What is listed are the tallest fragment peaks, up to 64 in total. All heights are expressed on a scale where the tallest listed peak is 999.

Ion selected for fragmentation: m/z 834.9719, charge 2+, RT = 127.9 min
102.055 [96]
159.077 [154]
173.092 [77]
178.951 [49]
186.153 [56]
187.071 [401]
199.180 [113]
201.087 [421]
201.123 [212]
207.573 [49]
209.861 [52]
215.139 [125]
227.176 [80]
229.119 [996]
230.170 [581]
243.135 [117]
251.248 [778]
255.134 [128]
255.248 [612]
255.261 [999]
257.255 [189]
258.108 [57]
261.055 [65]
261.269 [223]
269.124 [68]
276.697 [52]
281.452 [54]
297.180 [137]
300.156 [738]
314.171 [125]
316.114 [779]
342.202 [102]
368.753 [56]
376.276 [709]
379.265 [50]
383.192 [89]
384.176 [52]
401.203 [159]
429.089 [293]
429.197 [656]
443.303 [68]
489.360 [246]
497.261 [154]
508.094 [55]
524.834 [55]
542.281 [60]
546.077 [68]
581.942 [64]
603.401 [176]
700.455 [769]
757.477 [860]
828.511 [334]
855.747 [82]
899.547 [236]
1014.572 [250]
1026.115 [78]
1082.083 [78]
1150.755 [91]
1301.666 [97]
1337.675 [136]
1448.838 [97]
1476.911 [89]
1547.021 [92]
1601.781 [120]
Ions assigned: y(1)+ +K(tmt) = 376.276, y(2)+ +L = 489.360, y(3)+ +N = 603.401, y(4)+ +P = 700.455, y(5)+ +G = 757.477, y(6)+ +A = 828.511, y(7)+ +A = 899.547, y(8)+ +D = 1014.572, b(2)+ +ID = 229.119, b(3)+ +A = 300.156, b(4)+ +E = 429.197, b(5)+ +L = 542.281, a(2)+ = 201.123, a(4)+ = 401.203, int. DA-CO = 159.077, int. AE-CO = 173.092, int. DA = 187.071, int. LL-CO = 199.180, int. AE = 201.087, int. EL-CO = 215.139, int. LL = 227.176, int. EL = 243.135, int. DAA = 258.108, int. GPN = 269.124, int. AEL = 314.171, int. DAE = 316.114, int. LLD = 342.202, imm E = 102.055, whole tag = 230.170
Hits:
- IDAELLDAAGPNLK(tmt) | 0.99
Elemental formula: C71[13C]4H126N17[15N]O24
Error: -0.3 ppm
Bonds covered: 12 of 13
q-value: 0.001
Source protein: Glyoxylate reductase/hydroxypyruvate reductase (A0A3Q2GP95)
Precursor neutral mass: 1667.929 Da
Order taken from the database: I1-D2

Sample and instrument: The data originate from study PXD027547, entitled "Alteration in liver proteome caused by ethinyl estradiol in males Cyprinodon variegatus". The sample originates from Cyprinodon variegatus. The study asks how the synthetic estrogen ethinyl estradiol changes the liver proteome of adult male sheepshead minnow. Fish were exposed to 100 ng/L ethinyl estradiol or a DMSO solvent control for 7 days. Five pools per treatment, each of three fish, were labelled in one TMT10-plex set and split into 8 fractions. Experimental condition: run type: fraction series; material: liver; sex: male; TMT mix: 5 ethinyl estradiol 100 ng/L pools and 5 solvent control (DMSO) pools; time: 7 days exposure. The digestion used trypsin. These spectra were measured on LTQ Orbitrap Elite.